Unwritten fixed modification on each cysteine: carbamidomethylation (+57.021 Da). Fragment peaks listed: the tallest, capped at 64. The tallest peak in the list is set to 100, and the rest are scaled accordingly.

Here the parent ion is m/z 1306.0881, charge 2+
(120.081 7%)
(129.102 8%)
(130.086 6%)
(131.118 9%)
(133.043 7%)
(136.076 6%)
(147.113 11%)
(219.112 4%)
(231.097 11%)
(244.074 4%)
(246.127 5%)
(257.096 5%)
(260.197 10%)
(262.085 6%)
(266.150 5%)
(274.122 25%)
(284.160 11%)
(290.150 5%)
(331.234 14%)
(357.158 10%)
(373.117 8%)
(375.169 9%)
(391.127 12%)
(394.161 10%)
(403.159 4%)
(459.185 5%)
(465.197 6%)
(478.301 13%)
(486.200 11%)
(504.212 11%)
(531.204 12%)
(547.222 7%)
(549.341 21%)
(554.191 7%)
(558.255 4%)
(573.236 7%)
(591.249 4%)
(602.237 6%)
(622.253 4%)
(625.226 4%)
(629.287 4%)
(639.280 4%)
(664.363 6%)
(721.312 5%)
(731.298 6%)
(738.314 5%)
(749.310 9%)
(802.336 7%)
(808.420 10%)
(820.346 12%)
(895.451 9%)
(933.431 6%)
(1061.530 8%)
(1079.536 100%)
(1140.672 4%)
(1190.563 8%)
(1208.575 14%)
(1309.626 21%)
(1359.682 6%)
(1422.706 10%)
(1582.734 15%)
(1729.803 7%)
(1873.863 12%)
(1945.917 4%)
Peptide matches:
1. LCTEYAGSFCLTEPSSGSDAFALK (confident)
Monoisotopic mass: 2610.1618 Da
Share of listed intensity explained: 77%
Precursor neutral mass: 2610.162 Da
Residues the ladder does not order: L1-C2, Y5-A6, G7-S8, P14-S15, G17-S18
Peaks accounted for: [(147.113, "y1 +K"), (260.197, "y2 +L"), (331.234, "y3 +A"), (478.301, "y4 +F"), (549.341, "y5 +A"), (664.363, "y6 +D"), (808.420, "y8 +GS"), (895.451, "y9 +S"), (1079.536, "y11 +PS"), (1208.575, "y12 +E"), (1309.626, "y13 +T"), (1422.706, "y14 +L"), (1582.734, "y15 +C"), (1729.803, "y16 +F"), (1873.863, "y18 +GS"), (274.122, "b2 +LC"), (375.169, "b3 +T"), (504.212, "b4 +E"), (738.314, "b6 +YA"), (129.102, "y1-H2O"), (130.086, "y1-NH3"), (1061.530, "y11-H2O"), (1190.563, "y12-H2O"), (357.158, "b3-H2O"), (486.200, "b4-H2O"), (246.127, "a2"), (219.112, "internal-AF"), (231.097, "internal-TE"), (244.074, "internal-CT-H2O"), (262.085, "internal-CT"), (290.150, "internal-AFA"), (373.117, "internal-CTE-H2O"), (391.127, "internal-CTE"), (394.161, "internal-TEY"), (465.197, "internal-TEYA"), (531.204, "internal-PSSGSD"), (554.191, "internal-CTEY"), (120.081, "imm(F)"), (133.043, "imm(C(cam))"), (136.076, "imm(Y)")]

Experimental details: Organisms in this study: Spodoptera frugiperda and Trichoplusia ni. Experimental condition: strain: Sf21; material: cells; extract: tryptic peptides, high pH reversed-phase prefractionated; method: MaxQuant Andromeda peak list, HCD FTMS. The digestion used trypsin. The peak lists were processed by MaxQuant, which moves fragments of known charge to their 1+ m/z.